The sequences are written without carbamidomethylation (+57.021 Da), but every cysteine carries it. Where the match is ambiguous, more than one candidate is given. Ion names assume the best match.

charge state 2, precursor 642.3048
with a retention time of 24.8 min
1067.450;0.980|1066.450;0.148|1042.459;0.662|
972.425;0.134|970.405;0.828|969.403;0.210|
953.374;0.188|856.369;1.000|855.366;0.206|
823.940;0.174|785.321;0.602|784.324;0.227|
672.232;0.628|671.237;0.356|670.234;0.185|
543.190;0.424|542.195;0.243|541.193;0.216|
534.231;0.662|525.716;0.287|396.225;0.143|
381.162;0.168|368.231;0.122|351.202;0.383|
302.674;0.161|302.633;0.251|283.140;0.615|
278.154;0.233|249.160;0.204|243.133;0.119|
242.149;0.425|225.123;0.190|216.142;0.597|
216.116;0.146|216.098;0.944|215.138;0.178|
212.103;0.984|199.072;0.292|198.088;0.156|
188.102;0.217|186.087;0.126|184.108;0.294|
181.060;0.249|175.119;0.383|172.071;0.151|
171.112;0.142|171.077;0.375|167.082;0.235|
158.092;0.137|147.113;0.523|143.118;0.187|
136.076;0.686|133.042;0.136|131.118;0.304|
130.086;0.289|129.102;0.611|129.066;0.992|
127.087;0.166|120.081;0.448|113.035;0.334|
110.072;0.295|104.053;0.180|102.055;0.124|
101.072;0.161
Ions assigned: 175.12 y1; 1042.46 y9; 242.15 b2; 158.09 y1-NH3; 225.12 b2-NH3; 101.07 imm Q; 102.06 imm E; 120.08 imm F; 136.08 imm Y
Likeliest peptide: IQADGYEQFGR, low, 60%
Observed mass: 1282.595 Da

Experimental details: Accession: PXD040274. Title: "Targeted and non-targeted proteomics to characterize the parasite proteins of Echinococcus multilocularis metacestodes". The sample was obtained from Echinococcus multilocularis. Sample conditions: material: metacestode vesicle tissue; method: nanoLC C18, Q Exactive, data-dependent label-free. Protein digestion was performed with trypsin. Precursor fragmentation: HCD.